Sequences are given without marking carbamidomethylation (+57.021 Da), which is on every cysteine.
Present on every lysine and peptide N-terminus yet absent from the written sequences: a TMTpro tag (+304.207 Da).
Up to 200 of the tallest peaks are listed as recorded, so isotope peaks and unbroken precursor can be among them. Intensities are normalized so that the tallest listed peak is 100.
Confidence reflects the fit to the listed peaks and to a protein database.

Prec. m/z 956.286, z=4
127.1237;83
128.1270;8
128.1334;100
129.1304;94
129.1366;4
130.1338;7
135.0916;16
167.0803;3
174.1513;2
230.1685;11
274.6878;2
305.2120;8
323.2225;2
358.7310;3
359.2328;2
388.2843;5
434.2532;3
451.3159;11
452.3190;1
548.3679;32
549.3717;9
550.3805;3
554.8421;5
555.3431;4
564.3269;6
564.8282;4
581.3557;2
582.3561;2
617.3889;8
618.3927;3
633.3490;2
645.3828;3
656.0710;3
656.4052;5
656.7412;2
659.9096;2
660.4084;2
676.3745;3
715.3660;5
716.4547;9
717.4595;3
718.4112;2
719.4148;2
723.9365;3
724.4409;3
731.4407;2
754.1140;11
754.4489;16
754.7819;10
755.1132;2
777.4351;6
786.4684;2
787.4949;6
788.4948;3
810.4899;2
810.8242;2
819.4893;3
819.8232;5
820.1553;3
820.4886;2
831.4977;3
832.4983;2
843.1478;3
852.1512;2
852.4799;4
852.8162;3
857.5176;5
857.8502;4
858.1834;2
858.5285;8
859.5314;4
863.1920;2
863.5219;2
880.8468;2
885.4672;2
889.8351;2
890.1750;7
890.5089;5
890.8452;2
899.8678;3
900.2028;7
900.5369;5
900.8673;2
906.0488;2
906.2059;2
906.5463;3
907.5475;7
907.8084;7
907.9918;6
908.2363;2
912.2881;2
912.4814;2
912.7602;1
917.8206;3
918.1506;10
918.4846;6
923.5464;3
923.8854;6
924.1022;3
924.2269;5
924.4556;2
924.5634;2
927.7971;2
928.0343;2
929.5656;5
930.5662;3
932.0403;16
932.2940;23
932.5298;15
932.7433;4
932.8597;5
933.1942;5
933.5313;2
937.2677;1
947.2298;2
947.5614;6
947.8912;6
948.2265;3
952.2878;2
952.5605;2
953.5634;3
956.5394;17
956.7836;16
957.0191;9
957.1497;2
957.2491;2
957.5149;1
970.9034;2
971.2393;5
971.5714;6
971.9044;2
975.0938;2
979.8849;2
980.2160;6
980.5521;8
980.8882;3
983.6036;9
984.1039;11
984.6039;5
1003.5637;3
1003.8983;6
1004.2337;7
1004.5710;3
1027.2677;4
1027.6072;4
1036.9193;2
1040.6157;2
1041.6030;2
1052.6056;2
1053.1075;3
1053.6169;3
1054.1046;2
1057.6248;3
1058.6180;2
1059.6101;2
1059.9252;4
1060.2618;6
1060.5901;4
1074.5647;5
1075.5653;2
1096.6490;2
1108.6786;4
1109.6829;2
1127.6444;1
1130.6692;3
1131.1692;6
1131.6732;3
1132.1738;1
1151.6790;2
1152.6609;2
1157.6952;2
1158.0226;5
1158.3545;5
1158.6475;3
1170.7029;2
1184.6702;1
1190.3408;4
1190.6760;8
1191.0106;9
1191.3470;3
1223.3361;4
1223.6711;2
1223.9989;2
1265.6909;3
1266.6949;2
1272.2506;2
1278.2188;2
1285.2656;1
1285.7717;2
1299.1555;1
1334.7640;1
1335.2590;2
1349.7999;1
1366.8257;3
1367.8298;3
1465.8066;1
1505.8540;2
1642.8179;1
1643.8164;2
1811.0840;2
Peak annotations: [(451.3159, "y1+"), (548.3679, "y2+"), (274.6878, "y2++"), (715.3660, "y3+"), (885.4672, "y5+"), (434.2532, "b1+"), (676.3745, "b3+"), (1108.6786, "b4+"), (554.8421, "b4++"), (659.9096, "b6++"), (723.9365, "b7++"), (983.6036, "b9++"), (656.0710, "b9+++"), (852.1512, "b14+++"), (889.8351, "b15+++"), (932.5298, "b16+++"), (979.8849, "b18+++"), (1003.5637, "b19+++"), (617.3889, "y3-H3PO4+"), (716.4547, "y4-H3PO4+"), (358.7310, "y4-H3PO4++"), (787.4949, "y5-H3PO4+"), (858.5285, "y6-H3PO4+"), (929.5656, "y7-H3PO4+"), (1057.6248, "y8-H3PO4+"), (1170.7029, "y9-H3PO4+"), (1366.8257, "y11-H3PO4+"), (975.0938, "b9-NH3++"), (1130.6692, "b12-H3PO4++"), (1285.2656, "b15-H3PO4++"), (305.2120, "tag ion"), (127.1237, "reporter ion"), (128.1270, "reporter ion"), (128.1334, "reporter ion"), (129.1304, "reporter ion"), (129.1366, "reporter ion"), (130.1338, "reporter ion"), (359.2328, "y4-H3PO4++ M+1"), (452.3190, "y1+ M+1"), (549.3717, "y2+ M+1"), (555.3431, "b4++ M+1"), (618.3927, "y3-H3PO4+ M+1"), (656.4052, "b9+++ M+1"), (656.7412, "b9+++ M+2"), (660.4084, "b6++ M+1"), (717.4595, "y4-H3PO4+ M+1"), (724.4409, "b7++ M+1"), (788.4948, "y5-H3PO4+ M+1"), (852.4799, "b14+++ M+1"), (852.8162, "b14+++ M+2"), (859.5314, "y6-H3PO4+ M+1"), (930.5662, "y7-H3PO4+ M+1"), (932.8597, "b16+++ M+1"), (933.1942, "b16+++ M+2"), (933.5313, "b16+++ M+3"), (980.2160, "b18+++ M+1"), (980.5521, "b18+++ M+2"), (980.8882, "b18+++ M+3"), (984.1039, "b9++ M+1"), (984.6039, "b9++ M+2"), (1003.8983, "b19+++ M+1"), (1004.2337, "b19+++ M+2"), (1004.5710, "b19+++ M+3"), (1109.6829, "b4+ M+1"), (1131.1692, "b12-H3PO4++ M+1"), (1131.6732, "b12-H3PO4++ M+2"), (1132.1738, "b12-H3PO4++ M+3"), (1285.7717, "b15-H3PO4++ M+1"), (1367.8298, "y11-H3PO4+ M+1")]
Proposed sequence: ELEKPIQSKPQS[Phospho]PVIQAAAVS[Phospho]PK
P(correct): 98%
Close rivals: none
Elemental formula: C141[13C]28H287N33[15N]8O52P2
Calculated mass: 3821.1251 Da
Bond coverage: 14 of 22
Source protein: Brefeldin A-inhibited guanine nucleotide-exchange protein 2 (ARFGEF2, Q9Y6D5)
Protein positions: 207-229
Taxon: Homo sapiens
Order not shown by the fragments: L2-E3, P5-I6, S8-K9, P10-V14

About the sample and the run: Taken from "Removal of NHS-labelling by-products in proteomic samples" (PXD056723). Species in the dataset: Homo sapiens and Bos taurus. Sample details: strain: Expi293; material: cell line tryptic peptides; treatment: pooled quench conditions; extract: phosphopeptide enriched (Zr IMAC); pooled channels: Tris, hydroxylamine, methylamine quench. The digestion used trypsin. Mass spectrometer: Orbitrap Ascend. Fragmentation method: HCD.